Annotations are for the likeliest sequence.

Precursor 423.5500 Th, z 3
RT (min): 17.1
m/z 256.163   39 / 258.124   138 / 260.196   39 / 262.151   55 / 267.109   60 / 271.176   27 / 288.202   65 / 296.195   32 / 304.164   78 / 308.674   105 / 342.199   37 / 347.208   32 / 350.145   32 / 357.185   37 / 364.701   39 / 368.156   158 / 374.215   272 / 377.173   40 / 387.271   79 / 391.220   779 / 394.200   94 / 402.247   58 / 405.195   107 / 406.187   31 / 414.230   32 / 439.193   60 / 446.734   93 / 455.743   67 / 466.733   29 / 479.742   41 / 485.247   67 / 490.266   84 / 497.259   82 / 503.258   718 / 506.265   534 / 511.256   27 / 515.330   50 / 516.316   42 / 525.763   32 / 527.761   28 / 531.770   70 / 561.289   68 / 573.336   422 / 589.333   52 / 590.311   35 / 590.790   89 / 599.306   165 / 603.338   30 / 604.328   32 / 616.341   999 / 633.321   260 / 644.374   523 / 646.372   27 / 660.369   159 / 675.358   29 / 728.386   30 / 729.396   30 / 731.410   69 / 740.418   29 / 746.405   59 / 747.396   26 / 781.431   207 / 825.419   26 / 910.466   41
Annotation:
| m/z | ion |
|---|---|
| 391.220 | y7++ |
| 506.265 | y9++ |
| 644.374 | y6 |
| 573.336 | y5 |
| 781.431 | y7 |
| 599.306 | y10++ |
| 368.156 | TEH internal |
| 258.124 | b2 |
| 446.734 | y8-H2O++ |
| 590.790 | y10-NH3++ |
| 497.259 | y9-H2O++ |
| 387.271 | y3 |
| 304.164 | y8+++ |
| 455.743 | y8++ |
| 288.202 | y2 |
| 267.109 | EH internal |
| 439.193 | TEHA internal |
| 516.316 | y4 |
| 910.466 | y8 |
| 377.173 | b7++ |
| 350.145 | TEH-H2O internal |
| 271.176 | y2-NH3 |
Best hit: AWTEHAGEVLR (99%)
Chemical formula: C56H85N17O17
Calculated monoisotopic mass: 1267.6309 Da
Precursor mass error: -2.2 ppm
Matched intensity: 48%
Backbone bonds with an ion: 9 of 10
Order not shown by the fragments: L10-R11

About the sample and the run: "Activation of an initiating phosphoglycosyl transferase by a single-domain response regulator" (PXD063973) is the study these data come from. Organism(s): Myxococcus xanthus DK 1622. Sample details: strain: DK1622 background; material: cells. enzyme=trypsin. Peptides were fragmented with HCD and the spectra were recorded on Orbitrap Exploris 480.